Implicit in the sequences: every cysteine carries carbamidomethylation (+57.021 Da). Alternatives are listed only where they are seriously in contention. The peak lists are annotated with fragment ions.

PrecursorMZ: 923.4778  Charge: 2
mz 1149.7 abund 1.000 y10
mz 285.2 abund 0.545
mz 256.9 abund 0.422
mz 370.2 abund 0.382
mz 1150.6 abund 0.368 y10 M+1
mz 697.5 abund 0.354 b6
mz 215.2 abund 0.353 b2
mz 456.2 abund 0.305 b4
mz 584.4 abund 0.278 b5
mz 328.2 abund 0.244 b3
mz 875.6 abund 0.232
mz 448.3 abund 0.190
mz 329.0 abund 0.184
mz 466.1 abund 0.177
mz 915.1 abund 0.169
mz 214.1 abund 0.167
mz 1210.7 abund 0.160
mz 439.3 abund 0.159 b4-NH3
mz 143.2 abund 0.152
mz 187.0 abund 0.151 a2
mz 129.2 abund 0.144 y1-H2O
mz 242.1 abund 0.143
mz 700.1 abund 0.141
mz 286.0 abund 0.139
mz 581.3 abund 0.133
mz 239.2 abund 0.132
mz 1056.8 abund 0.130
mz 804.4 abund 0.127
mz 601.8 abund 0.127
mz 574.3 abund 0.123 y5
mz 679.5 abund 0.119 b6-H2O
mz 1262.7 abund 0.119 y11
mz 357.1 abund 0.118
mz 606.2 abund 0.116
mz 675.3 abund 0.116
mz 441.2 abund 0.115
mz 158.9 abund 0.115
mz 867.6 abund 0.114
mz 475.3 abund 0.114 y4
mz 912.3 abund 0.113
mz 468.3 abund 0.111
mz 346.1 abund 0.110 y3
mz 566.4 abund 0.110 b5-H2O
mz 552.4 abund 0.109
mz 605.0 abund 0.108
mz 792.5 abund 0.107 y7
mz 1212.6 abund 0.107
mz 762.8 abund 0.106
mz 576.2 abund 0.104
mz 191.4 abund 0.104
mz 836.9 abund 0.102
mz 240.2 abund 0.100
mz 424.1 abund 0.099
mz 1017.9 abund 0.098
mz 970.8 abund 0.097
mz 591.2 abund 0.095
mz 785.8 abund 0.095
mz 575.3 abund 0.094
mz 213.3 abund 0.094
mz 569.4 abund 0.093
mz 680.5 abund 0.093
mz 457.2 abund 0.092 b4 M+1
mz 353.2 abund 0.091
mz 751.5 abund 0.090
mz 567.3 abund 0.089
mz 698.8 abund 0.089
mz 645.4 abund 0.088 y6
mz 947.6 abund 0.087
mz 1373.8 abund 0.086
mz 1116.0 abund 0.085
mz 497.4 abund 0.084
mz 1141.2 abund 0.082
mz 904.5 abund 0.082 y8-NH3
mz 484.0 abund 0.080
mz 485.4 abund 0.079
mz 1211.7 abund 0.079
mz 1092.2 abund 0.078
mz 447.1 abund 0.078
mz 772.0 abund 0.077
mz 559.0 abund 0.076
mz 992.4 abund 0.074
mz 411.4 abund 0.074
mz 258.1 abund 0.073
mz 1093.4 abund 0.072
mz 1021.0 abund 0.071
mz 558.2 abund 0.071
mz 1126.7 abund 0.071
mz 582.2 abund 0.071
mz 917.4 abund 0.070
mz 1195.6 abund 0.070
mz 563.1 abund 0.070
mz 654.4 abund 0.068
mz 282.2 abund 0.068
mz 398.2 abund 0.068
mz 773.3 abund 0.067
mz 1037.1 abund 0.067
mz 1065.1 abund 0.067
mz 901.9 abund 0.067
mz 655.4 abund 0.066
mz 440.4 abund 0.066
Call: DVLQQLPMEFAVEAQK
Reliability: almost certain, 99%
Competing matches: -
Molecular formula: C82H132N20O26S; Calculated monoisotopic mass: 1844.9342 Da; Precursor mass error: +3.7 ppm; Cleavages seen: 10 of 15; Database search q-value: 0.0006; Observed mass: 1844.941 Da; Residues whose order the peaks leave open: D1-V2, P7-E9, A14-K16

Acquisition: Sample: Methylorubrum extorquens PA1. Sample details: strain: PA1; material: bacterial cells. Protease for the digest: trypsin. The measurements used Orbitrap Fusion as the mass spectrometer and HCD for fragmentation. The fragment scans are low resolution (about ±0.5 m/z).